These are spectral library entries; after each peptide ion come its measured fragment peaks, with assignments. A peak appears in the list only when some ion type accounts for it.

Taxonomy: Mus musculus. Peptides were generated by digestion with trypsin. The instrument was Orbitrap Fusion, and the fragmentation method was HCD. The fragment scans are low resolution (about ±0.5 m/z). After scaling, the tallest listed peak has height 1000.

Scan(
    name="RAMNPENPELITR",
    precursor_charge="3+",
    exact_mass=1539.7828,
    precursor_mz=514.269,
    data=[(129.16, 176, "a1"), (175.17, 228, "y1"), (276.21, 68, "y2"), (341.41, 192, "b6-H2O++"), (355.84, 76, "y6-H2O++"), (359.16, 97, "b3"), (364.92, 384, "y6++"), (389.29, 133, "y3"), (473.26, 1000, "b4"), (474.24, 278, "b4 isotope"), (502.38, 299, "y4"), (503.33, 130, "y4 isotope"), (613.42, 100, "y5-H2O"), (631.49, 198, "y5"), (699.35, 251, "b6"), (728.48, 590, "y6"), (729.44, 249, "y6 isotope"), (813.38, 246, "b7"), (814.36, 131, "b7 isotope"), (825.51, 59, "y7-NH3"), (842.52, 360, "y7"), (843.49, 183, "y7 isotope"), (954.43, 23, "y8-NH3"), (1039.42, 20, "b9"), (1040.50, 11, "b9 isotope")]
)
Confidence in the match: 0.99

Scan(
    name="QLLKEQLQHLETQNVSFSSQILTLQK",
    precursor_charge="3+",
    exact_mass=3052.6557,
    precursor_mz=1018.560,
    data=[(129.10, 147, "y1-H2O"), (214.16, 217, "a2"), (242.17, 264, "b2"), (257.15, 84, "y2-H2O"), (258.12, 147, "y2-NH3"), (275.15, 115, "y2"), (355.17, 142, "b3"), (388.23, 144, "y3"), (472.25, 147, "y4-NH3"), (489.30, 255, "y4"), (559.95, 97, "b9++"), (595.22, 79, "b5-NH3"), (602.39, 268, "y5"), (616.41, 120, "b10++"), (786.65, 221, "b13-H2O++"), (852.60, 269, "b14++"), (902.14, 347, "b15++"), (930.49, 153, "y8"), (1012.91, 1000, "p-H2O+++"), (1164.69, 182, "y10"), (1165.52, 123, "y10 isotope"), (1212.73, 181, "y21-H2O++"), (1251.67, 646, "y11"), (1252.68, 430, "y11 isotope"), (1350.68, 207, "y12 or y23++"), (1464.76, 72, "y13")]
)
Confidence in the match: 0.99

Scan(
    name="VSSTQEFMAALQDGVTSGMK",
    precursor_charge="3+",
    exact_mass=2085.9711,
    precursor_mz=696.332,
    data=[(129.13, 271, "y1-H2O"), (147.07, 172, "y1"), (256.11, 159, "b3-H2O"), (335.21, 156, "y3"), (357.12, 121, "b4-H2O"), (422.22, 250, "y4"), (503.34, 100, "b5"), (518.34, 117, "y10++"), (523.24, 477, "y5"), (524.29, 127, "y5 isotope"), (632.26, 170, "b6"), (679.35, 612, "y7"), (680.30, 237, "y7 isotope"), (776.38, 156, "y8-H2O"), (779.36, 270, "b7"), (794.39, 1000, "y8"), (795.38, 461, "y8 isotope"), (833.64, 167, "b16++"), (893.37, 132, "b8-NH3"), (905.40, 592, "b18++"), (922.44, 789, "y9"), (923.46, 376, "y9 isotope"), (981.46, 201, "b9"), (1034.48, 107, "b10-H2O"), (1035.55, 365, "y10"), (1036.59, 208, "y10 isotope"), (1052.40, 202, "b10"), (1053.48, 125, "b10 isotope"), (1106.54, 244, "y11"), (1107.60, 105, "y11 isotope"), (1177.60, 103, "y12"), (1178.65, 70, "y12 isotope")]
)
Confidence in the match: 0.99